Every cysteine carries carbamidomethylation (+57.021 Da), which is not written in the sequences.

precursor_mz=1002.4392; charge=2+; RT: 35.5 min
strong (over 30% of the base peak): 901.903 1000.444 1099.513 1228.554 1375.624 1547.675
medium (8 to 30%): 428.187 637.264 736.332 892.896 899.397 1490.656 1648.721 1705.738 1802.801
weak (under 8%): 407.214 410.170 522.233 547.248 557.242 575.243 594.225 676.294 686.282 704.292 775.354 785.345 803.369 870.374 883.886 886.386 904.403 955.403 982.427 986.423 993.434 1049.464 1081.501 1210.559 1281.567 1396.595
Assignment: SNPGTGDFEVTYVDDTMR, probability 99%
Chemical formula: C84H126N22O33S
Calculated mass: 2002.8578 Da
Error: +3.0 ppm
Bonds covered: 13 of 17
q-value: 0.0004
Termini: one end was not made by the enzyme
Order not fixed by the main ion series: S1-N2, D15-R18
Fragment annotation: 901.903 y16++, 1547.675 y13, 1000.444 y8, 1375.624 y11, 1099.513 y9, 1228.554 y10, 1705.738 y15, 1648.721 y14, 892.896 y16-H2O++, 1802.801 y16, 1490.656 y12, 899.397 y7, 736.332 y6, 637.264 y5, 522.233 y4, 993.434 prec-H2O++, 982.427 y8-H2O, 1081.501 y9-H2O, 986.423 b10-H2O

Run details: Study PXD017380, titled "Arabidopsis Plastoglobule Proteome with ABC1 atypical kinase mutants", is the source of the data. The sample originates from Arabidopsis thaliana. Sample details: strain: Col-0; time: 2.5 weeks growth; medium: soil, 16 hour photoperiod. The peptides result from digestion with trypsin. For these measurements the instrument was Q Exactive.